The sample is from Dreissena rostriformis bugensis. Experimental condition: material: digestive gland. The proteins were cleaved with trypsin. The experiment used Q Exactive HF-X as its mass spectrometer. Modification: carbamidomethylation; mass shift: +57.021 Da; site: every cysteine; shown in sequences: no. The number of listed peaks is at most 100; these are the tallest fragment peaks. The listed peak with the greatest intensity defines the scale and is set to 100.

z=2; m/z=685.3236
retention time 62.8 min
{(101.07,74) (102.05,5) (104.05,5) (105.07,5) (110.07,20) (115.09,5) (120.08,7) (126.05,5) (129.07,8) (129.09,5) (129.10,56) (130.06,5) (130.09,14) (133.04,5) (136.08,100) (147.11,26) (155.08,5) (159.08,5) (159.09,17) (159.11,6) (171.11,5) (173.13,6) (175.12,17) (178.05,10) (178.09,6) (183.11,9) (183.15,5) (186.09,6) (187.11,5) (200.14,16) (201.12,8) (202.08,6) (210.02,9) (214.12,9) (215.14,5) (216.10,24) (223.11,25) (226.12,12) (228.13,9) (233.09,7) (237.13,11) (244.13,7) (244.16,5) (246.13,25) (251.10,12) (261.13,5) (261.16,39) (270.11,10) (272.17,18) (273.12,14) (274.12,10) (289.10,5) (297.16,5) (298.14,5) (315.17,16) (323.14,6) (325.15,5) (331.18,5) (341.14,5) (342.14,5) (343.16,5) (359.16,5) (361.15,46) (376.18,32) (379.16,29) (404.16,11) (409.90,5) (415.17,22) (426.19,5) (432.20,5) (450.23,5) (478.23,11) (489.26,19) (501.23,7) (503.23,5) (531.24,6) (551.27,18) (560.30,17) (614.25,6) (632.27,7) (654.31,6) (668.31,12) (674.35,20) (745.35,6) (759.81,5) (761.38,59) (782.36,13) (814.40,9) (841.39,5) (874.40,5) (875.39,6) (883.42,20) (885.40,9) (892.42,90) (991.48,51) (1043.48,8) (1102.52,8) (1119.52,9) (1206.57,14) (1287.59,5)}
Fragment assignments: 147.11 y1, 261.16 y2, 376.18 y3, 489.26 y4, 560.30 y5, 674.35 y6, 761.38 y7, 892.42 y8, 991.48 y9, 1119.52 y10, 1206.57 y11, 251.10 b2, 379.16 b3, 478.23 b4, 129.10 y1-18, 130.09 y1-17, 244.13 y2-17, 359.16 y3-17, 874.40 y8-18, 875.39 y8-17, 1102.52 y10-17, 551.27 y10-18^2, 233.09 b2-18, 361.15 b3-18, 223.11 a2, 450.23 a4, 186.09 int NA, 200.14 int QV-28, 202.08 int SN, 216.10 int SQ, 228.13 int QV, 273.12 int SNA, 297.16 int SQV-18, 315.17 int SQV, 343.16 int LDN, 404.16 int MSNA, 101.07 imm(Q), 104.05 imm(M), 136.08 imm(Y)
Assignment: YSQVMSNALDNK
Confidence: 0.99
Molecular formula: C57H92N16O21S; Monoisotopic mass: 1368.6344 Da; Precursor error: -1.3 ppm; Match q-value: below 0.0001; From protein: Small ribosomal subunit protein uS13 (DPMN_152535, A0A9D4FJ26); Residues: 95-106